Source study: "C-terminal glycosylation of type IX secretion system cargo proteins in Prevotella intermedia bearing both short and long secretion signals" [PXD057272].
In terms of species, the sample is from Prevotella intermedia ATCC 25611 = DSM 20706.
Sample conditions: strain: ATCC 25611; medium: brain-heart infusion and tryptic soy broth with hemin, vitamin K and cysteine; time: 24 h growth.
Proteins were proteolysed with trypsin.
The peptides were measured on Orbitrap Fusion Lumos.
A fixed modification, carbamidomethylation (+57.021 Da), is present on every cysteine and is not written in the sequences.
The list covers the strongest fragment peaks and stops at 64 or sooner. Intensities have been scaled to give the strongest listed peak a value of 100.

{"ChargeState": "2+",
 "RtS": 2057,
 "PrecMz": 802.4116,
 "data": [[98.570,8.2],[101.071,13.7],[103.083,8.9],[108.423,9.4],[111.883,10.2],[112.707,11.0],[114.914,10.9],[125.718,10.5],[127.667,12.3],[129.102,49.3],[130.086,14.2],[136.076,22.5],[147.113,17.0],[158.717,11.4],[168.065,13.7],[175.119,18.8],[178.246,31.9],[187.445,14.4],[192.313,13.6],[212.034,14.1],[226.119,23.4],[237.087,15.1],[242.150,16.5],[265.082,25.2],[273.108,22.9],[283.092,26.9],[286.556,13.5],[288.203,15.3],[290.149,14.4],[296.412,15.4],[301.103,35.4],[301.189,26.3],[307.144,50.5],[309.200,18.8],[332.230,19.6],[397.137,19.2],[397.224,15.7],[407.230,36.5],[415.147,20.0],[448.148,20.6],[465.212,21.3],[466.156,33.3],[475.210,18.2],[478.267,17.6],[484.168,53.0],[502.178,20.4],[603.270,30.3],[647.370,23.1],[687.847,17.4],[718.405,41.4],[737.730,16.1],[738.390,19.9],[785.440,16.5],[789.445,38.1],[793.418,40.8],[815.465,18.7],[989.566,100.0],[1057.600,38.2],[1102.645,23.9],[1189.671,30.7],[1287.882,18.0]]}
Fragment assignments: y(1) 147.113 | y(3) 332.230 | y(6) 647.370 | y(7) 718.405 | y(8) 789.445 | y(10) 989.566 | y(11) 1102.645 | y(12) 1189.671 | b(2) 301.103 | b(3) 415.147 | b(4) 502.178 | y(1)-18 129.102 | y(1)-17 130.086 | b(2)-18 283.092 | b(3)-18 397.137 | b(4)-18 484.168 | a(2) 273.108
Hits:
#1 (ac)-EENSISLAATVDKGK (prob. 70%)
#2 anything else (prob. 30%)